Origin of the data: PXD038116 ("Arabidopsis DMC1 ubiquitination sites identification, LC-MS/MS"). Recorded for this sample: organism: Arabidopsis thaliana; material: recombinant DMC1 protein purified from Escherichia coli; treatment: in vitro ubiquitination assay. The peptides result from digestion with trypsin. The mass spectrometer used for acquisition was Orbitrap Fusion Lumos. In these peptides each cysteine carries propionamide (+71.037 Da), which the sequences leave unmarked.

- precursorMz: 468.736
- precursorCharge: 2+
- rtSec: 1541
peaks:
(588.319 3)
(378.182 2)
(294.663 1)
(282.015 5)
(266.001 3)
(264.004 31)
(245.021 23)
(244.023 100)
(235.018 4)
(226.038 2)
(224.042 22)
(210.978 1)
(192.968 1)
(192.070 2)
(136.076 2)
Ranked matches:
#1 QGYPIGCK (high, 90%)
PTMs: only the fixed ones
Theoretical neutral mass: 935.4535 Da
Share of listed intensity explained: 4%
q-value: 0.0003
Neutral mass: 935.457 Da
Fragment matches: 136.076 immonium Y | 294.663 y5++ | 378.182 y3 | 588.319 y5